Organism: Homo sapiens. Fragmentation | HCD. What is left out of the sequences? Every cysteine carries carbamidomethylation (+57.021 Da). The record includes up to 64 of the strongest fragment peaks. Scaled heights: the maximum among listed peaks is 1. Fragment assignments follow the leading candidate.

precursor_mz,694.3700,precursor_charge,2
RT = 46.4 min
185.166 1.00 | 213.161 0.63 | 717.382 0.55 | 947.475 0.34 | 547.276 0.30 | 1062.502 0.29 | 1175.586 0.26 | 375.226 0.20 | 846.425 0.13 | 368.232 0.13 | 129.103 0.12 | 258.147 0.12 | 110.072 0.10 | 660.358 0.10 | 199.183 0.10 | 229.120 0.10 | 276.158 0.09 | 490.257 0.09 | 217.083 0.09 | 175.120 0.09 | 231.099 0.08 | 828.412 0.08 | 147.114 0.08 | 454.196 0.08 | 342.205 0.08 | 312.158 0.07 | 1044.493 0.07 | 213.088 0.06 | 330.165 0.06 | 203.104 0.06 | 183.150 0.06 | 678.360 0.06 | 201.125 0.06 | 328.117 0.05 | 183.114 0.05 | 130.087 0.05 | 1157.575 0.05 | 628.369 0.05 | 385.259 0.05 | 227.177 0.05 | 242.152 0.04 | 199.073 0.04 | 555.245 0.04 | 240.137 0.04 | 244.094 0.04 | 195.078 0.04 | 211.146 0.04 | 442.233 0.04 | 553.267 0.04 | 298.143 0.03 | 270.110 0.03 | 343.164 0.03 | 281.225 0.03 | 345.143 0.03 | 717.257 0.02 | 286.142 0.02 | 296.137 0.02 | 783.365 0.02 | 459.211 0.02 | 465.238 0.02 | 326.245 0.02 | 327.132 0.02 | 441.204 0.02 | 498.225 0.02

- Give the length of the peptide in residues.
  13 amino acid residues.

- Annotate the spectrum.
  147.11 y1 +K
276.16 y2 +E
375.23 y3 +V
490.26 y4 +D
547.28 y5 +G
660.36 y6 +L
717.38 y7 +G
846.43 y8 +E
947.48 y9 +T
1062.50 y10 +D
1175.59 y11 +L
213.16 b2 +VL
326.25 b3 +L
129.10 y1-H2O
130.09 y1-NH3
258.15 y2-H2O
828.41 y8-H2O
465.24 y9-H2O(2+)
1044.49 y10-H2O
1157.58 y11-H2O
185.17 a2
199.07 DT-H2O internal
199.18 LL-CO internal
201.13 LD-CO internal
203.10 TE-CO internal
213.09 TE-H2O internal
217.08 DT internal
227.18 LL internal
229.12 LD internal
231.10 TE internal
286.14 LGD internal
312.16 LDT-H2O internal
330.17 LDT internal
342.21 LLD internal
343.16 GLGD internal
459.21 LDTE internal

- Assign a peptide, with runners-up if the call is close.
  VLLDTEGLGDVEK
How sure: near certain, 99%

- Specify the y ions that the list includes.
  y1, y2, y3, y4, y5, y6, y7, y8, y9, y10 and y11.